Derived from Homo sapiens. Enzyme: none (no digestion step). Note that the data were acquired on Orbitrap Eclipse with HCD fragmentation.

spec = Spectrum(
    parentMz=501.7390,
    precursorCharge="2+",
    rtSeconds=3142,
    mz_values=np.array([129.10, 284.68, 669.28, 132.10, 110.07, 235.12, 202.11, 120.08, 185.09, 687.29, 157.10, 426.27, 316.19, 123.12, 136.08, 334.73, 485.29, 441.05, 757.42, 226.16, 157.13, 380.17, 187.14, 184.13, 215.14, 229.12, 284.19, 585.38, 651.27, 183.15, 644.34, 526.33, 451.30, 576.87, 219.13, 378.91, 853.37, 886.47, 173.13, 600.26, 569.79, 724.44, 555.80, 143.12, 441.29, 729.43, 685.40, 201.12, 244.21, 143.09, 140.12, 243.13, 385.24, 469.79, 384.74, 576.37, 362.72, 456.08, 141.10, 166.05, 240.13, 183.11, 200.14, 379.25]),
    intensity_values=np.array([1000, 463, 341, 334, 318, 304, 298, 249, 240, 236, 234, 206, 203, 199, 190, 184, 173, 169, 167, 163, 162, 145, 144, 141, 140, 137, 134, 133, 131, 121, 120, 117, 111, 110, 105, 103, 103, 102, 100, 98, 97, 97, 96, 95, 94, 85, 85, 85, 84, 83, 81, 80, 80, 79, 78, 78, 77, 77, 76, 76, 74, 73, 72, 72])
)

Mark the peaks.
y(1) = 132.10, y(2) = 219.13, y(3) = 316.19, b(2) = 235.12, b(5) = 600.26, b(6) = 687.29, y(2)-H2O = 201.12, b(3)-H2O = 380.17, b(6)-H2O = 669.28, b(8)-H2O = 853.37, H immonium = 110.07, Y immonium = 136.08

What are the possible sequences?
HPYAMSPSL (confidence 0.99)